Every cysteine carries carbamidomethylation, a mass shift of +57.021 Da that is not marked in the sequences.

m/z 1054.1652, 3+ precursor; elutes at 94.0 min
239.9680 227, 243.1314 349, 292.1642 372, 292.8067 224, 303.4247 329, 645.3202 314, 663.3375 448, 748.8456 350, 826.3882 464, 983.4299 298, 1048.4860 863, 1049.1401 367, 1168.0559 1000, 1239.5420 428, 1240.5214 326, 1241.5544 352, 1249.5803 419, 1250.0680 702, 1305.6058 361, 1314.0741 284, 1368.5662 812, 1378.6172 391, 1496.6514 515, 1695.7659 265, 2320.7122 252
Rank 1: ELYKEYPDEAIDVVKEQQLCEQYDR (probable)
Modified residues: only the fixed ones
Chemical formula: C138H210N34O49S
Precursor error: +1.0 ppm
Matched intensity: 68%
Bonds covered: 8 of 24
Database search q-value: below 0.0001
Source protein: Nitroreductase (BATR1942_15900, A0ABN3ZDM7)
Measured neutral mass: 3159.474 Da
Explained peaks: 243.13: b2; 292.16: internal-YK; 645.32: b5-H2O; 663.34: b5; 748.85: y11²⁺; 826.39: b6; 983.43: y7; 1048.49: prec-NH3³⁺; 1168.06: y19²⁺; 1239.54: y9; 1249.58: y20²⁺; 1305.61: y21-NH3²⁺; 1314.07: y21²⁺; 1368.57: y10; 1496.65: y11

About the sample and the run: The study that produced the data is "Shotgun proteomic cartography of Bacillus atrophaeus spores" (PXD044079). The sample was taken from Bacillus atrophaeus ATCC 9372. Spore proteins briefly migrated on SDS-PAGE, excised as a single band, trypsin digested, and analysed by LC-MS/MS on a Q Exactive HF. The sample: strain: ATCC 9372; material: spores; extract: SDS-PAGE single band, trypsin digest. Cleavage enzyme: trypsin. MS instrument: Q Exactive HF.